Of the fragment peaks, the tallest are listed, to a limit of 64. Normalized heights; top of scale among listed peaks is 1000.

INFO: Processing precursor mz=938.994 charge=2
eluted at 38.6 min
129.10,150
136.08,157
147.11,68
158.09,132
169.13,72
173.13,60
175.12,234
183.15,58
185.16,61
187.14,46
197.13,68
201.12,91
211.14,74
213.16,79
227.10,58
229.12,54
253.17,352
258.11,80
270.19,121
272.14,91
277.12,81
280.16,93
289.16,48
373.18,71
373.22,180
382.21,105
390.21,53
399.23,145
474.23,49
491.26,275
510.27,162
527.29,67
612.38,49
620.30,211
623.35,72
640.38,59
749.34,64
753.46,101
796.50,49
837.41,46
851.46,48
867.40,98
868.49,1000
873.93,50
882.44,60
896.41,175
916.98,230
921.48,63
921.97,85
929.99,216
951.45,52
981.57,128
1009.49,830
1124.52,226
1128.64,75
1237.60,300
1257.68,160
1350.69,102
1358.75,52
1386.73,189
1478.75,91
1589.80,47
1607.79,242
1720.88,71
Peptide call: LREQILDIFEETTGGR (prob. 99%)
Chemical formula: C81H133N23O28
Intensity explained: 77%
Bond coverage: 14 of 15
Species: Acetivibrio thermocellus
Order not shown by the fragments: none
Matched peaks: [(868.49, "b7"), (1009.49, "y9"), (253.17, "b2-NH3"), (1237.60, "y11"), (491.26, "y5"), (1607.79, "y14"), (175.12, "y1"), (1124.52, "y10"), (929.99, "precursor-H2O(2+)"), (620.30, "y6"), (1386.73, "b11"), (896.41, "y8"), (510.27, "b4-NH3"), (1257.68, "b10"), (399.23, "b3"), (158.09, "y1-NH3"), (981.57, "b8"), (270.19, "b2"), (382.21, "b3-NH3"), (1350.69, "y12"), (753.46, "b6"), (201.12, "internal LD-CO"), (1478.75, "y13"), (272.14, "y3-NH3"), (277.12, "internal FE"), (258.11, "internal EQ"), (1128.64, "b9"), (623.35, "b5-NH3"), (373.18, "y4-NH3"), (527.29, "b4"), (749.34, "y7"), (882.44, "y15(2+)"), (640.38, "b5"), (229.12, "internal LD"), (390.21, "y4"), (873.93, "y15-NH3(2+)"), (612.38, "a5"), (474.23, "y5-NH3"), (289.16, "y3"), (851.46, "b7-NH3")]

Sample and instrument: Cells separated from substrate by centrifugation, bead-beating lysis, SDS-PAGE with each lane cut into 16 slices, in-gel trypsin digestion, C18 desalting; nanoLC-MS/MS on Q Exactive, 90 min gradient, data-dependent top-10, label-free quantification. Protease: trypsin. Measured on Q Exactive (HCD).